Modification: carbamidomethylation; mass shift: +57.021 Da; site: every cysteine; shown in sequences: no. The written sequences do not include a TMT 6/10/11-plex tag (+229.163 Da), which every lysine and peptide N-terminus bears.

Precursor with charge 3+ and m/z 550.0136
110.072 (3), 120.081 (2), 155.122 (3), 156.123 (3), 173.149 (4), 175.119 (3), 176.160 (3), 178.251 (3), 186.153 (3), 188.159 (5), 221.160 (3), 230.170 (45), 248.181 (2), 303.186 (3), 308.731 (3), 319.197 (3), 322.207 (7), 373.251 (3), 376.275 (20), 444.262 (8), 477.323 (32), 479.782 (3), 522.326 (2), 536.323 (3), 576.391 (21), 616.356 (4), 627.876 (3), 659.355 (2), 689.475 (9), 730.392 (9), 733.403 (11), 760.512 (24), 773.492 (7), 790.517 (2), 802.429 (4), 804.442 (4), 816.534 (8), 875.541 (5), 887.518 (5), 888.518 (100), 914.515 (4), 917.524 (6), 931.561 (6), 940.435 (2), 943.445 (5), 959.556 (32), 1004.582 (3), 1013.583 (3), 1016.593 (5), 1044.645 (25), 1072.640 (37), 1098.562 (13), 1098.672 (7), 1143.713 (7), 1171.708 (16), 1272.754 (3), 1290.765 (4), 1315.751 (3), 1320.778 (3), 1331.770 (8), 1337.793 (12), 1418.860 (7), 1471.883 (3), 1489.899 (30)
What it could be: {"GKEDALVTK": "99%"}
Modifications: only the fixed ones | Molecular formula: C65[13C]12H133N14[15N]3O21 | Theoretical neutral mass: 1647.0176 Da | Error: +0.9 ppm | Bond coverage: 7 of 8 | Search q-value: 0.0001 | From protein: rRNA 2'-O-methyltransferase fibrillarin (FBL, P22087) | Position in protein: 101-109 | Measured neutral mass: 1647.019 Da
What each peak is: 888.52 is b4, 230.17 is cleaved tag, 1072.64 is b6, 959.56 is b5, 477.32 is y2, 1044.65 is a6, 760.51 is y5, 576.39 is y3, 376.28 is y1, 1171.71 is b7, 689.48 is y4, 1143.71 is a7, 773.49 is b3, 931.56 is a5, 875.54 is y6, 1272.75 is b8, 1004.58 is y7, 627.88 is b8-H2O++

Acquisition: The sample was prepared from Homo sapiens. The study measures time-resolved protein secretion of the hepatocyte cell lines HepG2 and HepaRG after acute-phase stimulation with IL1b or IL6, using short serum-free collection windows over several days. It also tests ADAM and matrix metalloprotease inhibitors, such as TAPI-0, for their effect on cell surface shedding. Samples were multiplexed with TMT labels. Experimental condition: material: secretome (cell culture supernatant). Protease for the digest: trypsin. These spectra were measured on Q Exactive.